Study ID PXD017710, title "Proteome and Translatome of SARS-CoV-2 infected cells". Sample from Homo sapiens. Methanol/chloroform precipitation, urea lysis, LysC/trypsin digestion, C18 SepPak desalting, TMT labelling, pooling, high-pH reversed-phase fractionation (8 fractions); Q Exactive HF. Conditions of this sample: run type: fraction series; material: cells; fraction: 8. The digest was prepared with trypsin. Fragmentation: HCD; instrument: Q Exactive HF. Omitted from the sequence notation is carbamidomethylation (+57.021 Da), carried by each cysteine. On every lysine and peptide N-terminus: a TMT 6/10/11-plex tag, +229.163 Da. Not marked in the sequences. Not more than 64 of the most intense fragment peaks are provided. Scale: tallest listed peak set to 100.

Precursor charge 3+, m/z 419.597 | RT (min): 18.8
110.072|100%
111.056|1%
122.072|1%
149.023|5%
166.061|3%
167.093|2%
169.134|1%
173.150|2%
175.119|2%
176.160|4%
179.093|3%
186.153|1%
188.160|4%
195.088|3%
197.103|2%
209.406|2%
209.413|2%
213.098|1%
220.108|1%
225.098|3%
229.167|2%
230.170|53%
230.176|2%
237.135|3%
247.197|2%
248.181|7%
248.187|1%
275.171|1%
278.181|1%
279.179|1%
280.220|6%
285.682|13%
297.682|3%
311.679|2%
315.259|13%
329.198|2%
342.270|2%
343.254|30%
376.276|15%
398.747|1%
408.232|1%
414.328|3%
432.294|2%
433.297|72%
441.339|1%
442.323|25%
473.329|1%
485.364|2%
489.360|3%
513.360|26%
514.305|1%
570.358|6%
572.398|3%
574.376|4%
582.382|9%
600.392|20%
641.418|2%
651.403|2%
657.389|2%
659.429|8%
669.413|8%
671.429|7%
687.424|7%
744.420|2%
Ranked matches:
- IVASSHGK | confident
Modifications: only the fixed ones
Elemental formula: C50[13C]8H99N13[15N]2O15
Monoisotopic mass: 1255.7654 Da
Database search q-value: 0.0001
Organism: Homo sapiens
Measured neutral mass: 1255.769 Da
Residues the ladder does not order: none
What each peak is:
  110.072 H immonium
  167.093 internal HG-CO
  195.088 internal HG
  197.103 internal SH-CO
  225.098 internal SH
  230.170 intact tag
  285.682 y3^2
  315.259 a1
  329.198 y4^2
  343.254 b1
  376.276 y1
  408.232 y6^2
  414.328 a2
  433.297 y2
  442.323 b2
  485.364 a3
  513.360 b3
  570.358 y3
  572.398 a4
  582.382 b4-H2O
  600.392 b4
  657.389 y4
  659.429 a5
  669.413 b5-H2O
  687.424 b5
  744.420 y5